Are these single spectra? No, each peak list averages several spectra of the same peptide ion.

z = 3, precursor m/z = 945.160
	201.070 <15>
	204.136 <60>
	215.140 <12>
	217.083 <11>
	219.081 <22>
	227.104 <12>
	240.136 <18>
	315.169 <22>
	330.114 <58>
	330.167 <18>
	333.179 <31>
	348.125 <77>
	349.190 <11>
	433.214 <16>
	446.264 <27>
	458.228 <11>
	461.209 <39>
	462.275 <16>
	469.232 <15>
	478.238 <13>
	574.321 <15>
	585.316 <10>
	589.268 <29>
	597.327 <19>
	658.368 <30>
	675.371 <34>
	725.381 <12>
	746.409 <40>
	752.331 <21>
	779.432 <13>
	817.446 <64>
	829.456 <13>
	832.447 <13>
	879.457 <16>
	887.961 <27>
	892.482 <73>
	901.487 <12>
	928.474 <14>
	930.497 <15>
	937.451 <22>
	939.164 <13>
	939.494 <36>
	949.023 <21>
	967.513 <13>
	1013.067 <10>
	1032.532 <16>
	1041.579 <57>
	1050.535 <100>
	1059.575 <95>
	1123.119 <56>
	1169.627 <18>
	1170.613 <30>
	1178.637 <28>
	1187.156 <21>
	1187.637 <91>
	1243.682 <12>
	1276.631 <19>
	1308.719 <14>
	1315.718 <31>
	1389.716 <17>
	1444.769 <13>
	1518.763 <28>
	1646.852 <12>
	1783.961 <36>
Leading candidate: MSELQYGKIPELEKQLEAATQLEGK
Posterior probability: 99%
Modifications: none; Share of listed intensity explained: 92%; Protein match: Chaperone protein ClpB (clpB, P63284); Residues: 498-522; Species: Escherichia coli; Residues the ladder does not order: P10-E11, L16-E17, G24-K25
Fragment ions: b9 (1050.535); y10 (1059.575); y11 (1187.637); b3 (348.125); y16²⁺ (892.482); y8 (817.446); y2 (204.136); b3-H2O (330.114); y19²⁺ (1041.579); y20²⁺ (1123.119); y7 (746.409); b4 (461.209); p-NH3³⁺ (939.494); y16 (1783.961); y6 (675.371); y3 (333.179); y12 (1315.718); y12²⁺ (658.368); y11-NH3 (1170.613); b5 (589.268); b13 (1518.763); y21-NH3²⁺ (1178.637); y4 (446.264); b15²⁺ (887.961); b2 (219.081); y3-H2O (315.169); b8 (937.451); y17²⁺ (949.023); b6 (752.331); internal PELEK (597.327); b11 (1276.631); internal SEL (330.167); y11-H2O (1169.627); b12 (1389.716); a4 (433.214); b9-H2O (1032.532); internal YGKI (462.275); b8²⁺ (469.232); y5 (574.321); b2-H2O (201.070); y9-H2O (928.474); y13 (1444.769); y14²⁺ (779.432); y22³⁺ (829.456); p-H2O³⁺ (939.164); b14 (1646.852); y22²⁺ (1243.682); internal PE (227.104); y24³⁺ (901.487); internal PELEKQ (725.381); internal YGK (349.190); internal SELQ (458.228); internal SE (217.083); y18²⁺ (1013.067); y11-H2O²⁺ (585.316)

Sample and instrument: The biological source of the sample is Escherichia coli. Fragmentation type: HCD.